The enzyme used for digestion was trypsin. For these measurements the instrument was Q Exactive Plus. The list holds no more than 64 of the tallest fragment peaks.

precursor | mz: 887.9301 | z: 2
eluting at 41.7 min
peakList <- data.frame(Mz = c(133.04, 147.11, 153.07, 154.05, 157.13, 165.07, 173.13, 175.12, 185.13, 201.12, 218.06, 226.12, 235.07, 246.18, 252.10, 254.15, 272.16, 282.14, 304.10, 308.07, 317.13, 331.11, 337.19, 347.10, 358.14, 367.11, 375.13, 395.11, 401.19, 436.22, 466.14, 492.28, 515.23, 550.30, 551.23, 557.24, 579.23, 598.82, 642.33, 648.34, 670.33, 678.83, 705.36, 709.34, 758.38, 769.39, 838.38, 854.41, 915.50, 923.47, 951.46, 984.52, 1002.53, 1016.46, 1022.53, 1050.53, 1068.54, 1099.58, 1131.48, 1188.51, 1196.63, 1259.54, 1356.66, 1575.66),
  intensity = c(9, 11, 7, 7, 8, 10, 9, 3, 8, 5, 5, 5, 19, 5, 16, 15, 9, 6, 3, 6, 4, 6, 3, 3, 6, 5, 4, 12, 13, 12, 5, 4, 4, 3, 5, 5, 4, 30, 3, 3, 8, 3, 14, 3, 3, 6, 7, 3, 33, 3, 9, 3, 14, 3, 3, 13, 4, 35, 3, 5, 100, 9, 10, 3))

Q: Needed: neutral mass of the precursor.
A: 1773.846 Da. Working: subtract the proton mass 1.00728 from the m/z, then multiply by 2.

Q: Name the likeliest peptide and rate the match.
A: ALSM[+15.9949]C[+57.0215]PPSPLGC[+57.0215]ELVK
Conf.: 0.99
Lower-ranked matches: none in contention

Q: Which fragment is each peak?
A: y11 (1196.63) | y10 (1099.58) | y8 (915.50) | y11++ (598.82) | int SM[+15.9949] (235.07) | b3-H2O (254.15) | y6 (705.36) | y9 (1002.53) | b4-H2O (401.19) | int SM[+15.9949]C[+57.0215] (395.11) | y1 (147.11) | y12 (1356.66) | b3 (272.16) | immonium C(cam) (133.04) | int LS-CO (173.13) | b2 (185.13) | a2 (157.13) | y12-NH3++ (670.33) | int PPS (282.14) | int M[+15.9949]C[+57.0215] (308.07) | int GC[+57.0215] (218.06) | y2 (246.18) | a5 (551.23) | int PLGC[+57.0215]E (557.24) | int LS (201.12) | b5 (579.23) | b5-CH4SO (515.23) | int PPSPL (492.28) | int GC[+57.0215]E (347.10) | y5 (648.34) | y10++ (550.30) | b7-CH4SO (709.34) | y9-H2O (984.52) | y12++ (678.83)

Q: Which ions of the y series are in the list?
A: y1, y2, y5, y6, y8, y9, y10, y11 and y12.

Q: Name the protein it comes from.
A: Insulin-like growth factor-binding protein 5 (IGFBP5, A0A8I3S915), residues 33 to 48.

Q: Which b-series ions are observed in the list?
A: b2, b3 and b5.

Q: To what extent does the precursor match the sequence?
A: theoretical_mz=887.9305; error=-0.4 ppm.